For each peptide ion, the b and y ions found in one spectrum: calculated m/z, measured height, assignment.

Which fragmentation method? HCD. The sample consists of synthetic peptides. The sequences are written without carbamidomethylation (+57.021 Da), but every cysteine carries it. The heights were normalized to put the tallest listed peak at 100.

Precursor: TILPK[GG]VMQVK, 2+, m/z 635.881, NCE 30
```text
147.113|5 y1
215.139|53 b2
246.181|2 y2
328.223|6 b3
374.240|2 y3
423.747|2 y6++
472.273|100 y7++
505.280|5 y4
528.815|57 y8++
604.349|6 y5
846.487|5 y6
943.539|75 y7
1056.623|26 y8
```

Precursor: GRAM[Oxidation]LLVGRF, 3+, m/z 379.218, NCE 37
```text
166.086|20 y1
214.130|17 b2
216.605|10 b4++
285.167|36 b3
322.187|3 y2
379.209|56 y3
432.202|70 b4
478.277|100 y4
545.286|31 b5
591.361|18 y5
658.370|3 b6
704.445|3 y6
```

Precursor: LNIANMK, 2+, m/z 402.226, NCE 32
```text
147.113|59 y1
228.134|86 b2
278.153|74 y2
288.662|2 y5++
341.218|3 b3
345.684|11 y6++
392.196|50 y3
412.255|1 b4
463.233|100 y4
526.298|22 b5
576.317|100 y5
690.360|57 y6
```

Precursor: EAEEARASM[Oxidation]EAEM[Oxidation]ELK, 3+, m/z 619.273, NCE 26
```text
147.113|12 y1
201.087|20 b2
260.197|10 y2
330.130|7 b3
333.162|3 y5++
368.681|8 y6++
389.239|3 y3
433.202|2 y7++
459.172|2 b4
496.211|2 b9++
506.720|14 y8++
536.275|14 y4
550.236|8 y9++
560.732|2 b10++
596.251|2 b11++
663.805|42 y11++
665.317|52 y5
699.324|100 y12++
736.355|38 y6
763.845|85 y13++
828.366|79 y14++
844.380|2 b8
863.885|12 y15++
865.397|35 y7
991.415|1 b9
1012.433|6 y8
1099.465|2 y9
1170.502|1 y10
```

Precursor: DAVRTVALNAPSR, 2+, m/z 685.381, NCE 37
```text
175.119|27 y1
187.071|19 b2
262.151|2 y2
286.140|6 b3
357.201|2 b7++
359.204|13 y3
413.743|2 b8++
414.240|2 y8++
430.241|9 y4
442.241|9 b4
470.764|2 b9++
506.283|2 b10++
542.815|5 y10++
544.284|12 y5
592.349|4 y11++
627.867|100 y12++
642.357|4 b6
657.368|15 y6
713.394|14 b7
728.405|30 y7
826.478|12 b8
827.473|25 y8
928.521|39 y9
940.521|19 b9
1011.558|17 b10
1195.643|4 b12
```

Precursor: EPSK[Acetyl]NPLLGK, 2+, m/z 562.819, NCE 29
```text
147.113|25 y1
204.134|100 y2
317.218|59 y3
406.255|4 y7++
430.302|9 y4
449.771|27 y8++
498.298|21 y9++
527.355|92 y5
641.398|68 y6
811.504|8 y7
898.536|29 y8
978.525|3 b9
```

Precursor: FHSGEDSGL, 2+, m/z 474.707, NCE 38
```text
132.102|83 y1
189.123|40 y2
285.135|100 b2
372.167|19 b3
429.188|5 b4
558.231|12 b5
673.258|14 b6
817.311|5 b8
```

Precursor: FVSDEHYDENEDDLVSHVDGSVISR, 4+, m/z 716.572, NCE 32
```text
175.119|14 y1
247.144|41 b2
262.151|9 y2
375.235|8 y3
449.203|3 b4
474.303|4 y4
485.259|36 y9++
528.775|41 y10++
561.336|5 y5
578.309|16 y11++
618.357|41 y6
634.852|18 y12++
692.365|22 y13++
733.384|72 y7
749.878|26 y14++
762.680|20 y20+++
805.695|11 y21+++
814.400|12 y15++
832.452|61 y8
844.037|8 y22+++
868.045|24 b23+++
871.421|9 y16++
873.048|100 y23+++
906.070|20 y24+++
935.943|7 y17++
969.511|28 y9
993.456|26 y18++
1056.543|62 y10
1074.988|24 y19++
1122.438|7 b9
1155.612|12 y11
1236.480|3 b10
1383.723|3 y13
```

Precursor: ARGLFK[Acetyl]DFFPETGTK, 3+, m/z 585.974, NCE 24
```text
305.182|1 y3
316.666|20 y6++
358.216|10 b6++
390.200|10 y7++
398.251|4 b4
406.230|5 y4
415.730|18 b7++
463.735|1 y8++
489.264|20 b8++
535.272|3 y5
545.319|9 b5
562.798|8 b9++
606.301|2 y10++
632.325|100 y6
715.425|7 b6
779.393|30 y7
830.452|28 b7
926.462|10 y8
977.520|28 b8
1041.489|14 y9
1124.589|8 b9
```

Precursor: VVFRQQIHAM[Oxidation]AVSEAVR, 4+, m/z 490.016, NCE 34
```text
175.119|32 y1
199.144|8 b2
274.187|9 y2
345.224|35 y3
409.554|4 b10+++
433.233|6 b11+++
474.267|22 y4
495.266|3 b13+++
504.791|17 b8++
540.309|26 b9++
543.772|4 y10++
561.299|100 y5
586.974|29 y15+++
600.314|5 y11++
613.827|66 b10++
619.997|23 y16+++
649.345|34 b11++
660.367|7 y6
731.405|9 y7
758.431|8 b6
871.515|11 b7
878.440|4 y8
949.477|5 y9
```

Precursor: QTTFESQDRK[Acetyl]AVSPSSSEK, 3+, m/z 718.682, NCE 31
```text
147.113|16 y1
230.114|17 b2
276.155|6 y2
331.161|3 b3
363.187|10 y3
450.219|10 y4
537.251|3 y5
609.328|20 y11++
634.304|37 y6
666.841|14 y12++
721.336|48 y7
730.871|15 y13++
774.387|100 y14++
820.405|13 y8
838.908|86 y15++
891.442|5 y9
912.442|49 y16++
962.966|86 y17++
1013.490|18 y18++
1093.491|5 b9
```

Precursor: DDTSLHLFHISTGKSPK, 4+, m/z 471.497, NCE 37
```text
147.113|30 y1
231.061|42 b2
244.166|78 y2
318.850|1 y9+++
331.198|53 y3
332.109|3 b3
352.701|5 y7++
367.873|1 y10+++
405.568|3 y11+++
409.243|7 y8++
451.254|24 y12+++
459.293|4 y4
477.772|28 y9++
488.949|7 y13+++
516.314|24 y5
517.960|5 y14+++
551.306|9 y10++
551.642|3 y15+++
607.848|11 y11++
617.362|33 y6
676.378|18 y12++
704.394|100 y7
732.920|4 y13++
776.436|3 y14++
782.368|3 b7
817.478|28 y8
884.473|4 y16++
929.436|3 b8
954.537|9 y9
1101.605|12 y10
1214.689|3 y11
```